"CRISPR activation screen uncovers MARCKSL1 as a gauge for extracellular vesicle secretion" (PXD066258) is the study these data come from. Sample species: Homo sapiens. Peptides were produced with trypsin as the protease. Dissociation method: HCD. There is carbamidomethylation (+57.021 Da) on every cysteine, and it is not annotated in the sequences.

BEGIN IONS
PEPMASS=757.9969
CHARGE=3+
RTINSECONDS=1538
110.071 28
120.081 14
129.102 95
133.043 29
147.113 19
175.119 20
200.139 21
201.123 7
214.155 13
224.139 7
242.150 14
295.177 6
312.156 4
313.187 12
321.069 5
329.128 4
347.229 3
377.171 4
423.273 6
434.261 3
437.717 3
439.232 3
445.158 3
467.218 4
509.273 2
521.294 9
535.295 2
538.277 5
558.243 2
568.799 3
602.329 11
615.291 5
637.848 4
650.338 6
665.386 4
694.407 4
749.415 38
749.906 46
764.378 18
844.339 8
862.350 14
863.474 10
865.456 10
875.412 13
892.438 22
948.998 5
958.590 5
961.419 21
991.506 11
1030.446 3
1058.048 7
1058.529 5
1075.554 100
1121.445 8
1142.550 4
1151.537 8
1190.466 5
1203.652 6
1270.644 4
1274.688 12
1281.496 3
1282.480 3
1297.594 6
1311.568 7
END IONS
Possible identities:
1) KGQWDCSVCCVQNESSSLK | 99%
Mods: only the fixed ones; Formula: C91H146N28O34S3; Theoretical neutral mass: 2270.9718 Da; Explained intensity: 38%; Protein: E3 SUMO-protein ligase RanBP2 (RANBP2, P49792); Protein's organism: Homo sapiens; Order not shown by the fragments: K1-D5, C6-S7, S17-L18
Fragment assignments: 129.102 = y(1)-H2O; 133.043 = imm C(cam); 892.438 = y(8); 961.419 = b(8); 147.113 = y(1); 764.378 = y(7); 862.350 = b(7); 875.412 = y(8)-NH3; 991.506 = y(9); 521.294 = y(5); 1151.537 = y(10); 844.339 = b(7)-H2O; 1121.445 = b(9); 1311.568 = y(11); 650.338 = y(6); 615.291 = b(5); 347.229 = y(3); 434.261 = y(4); 437.717 = y(8)-H2O 2+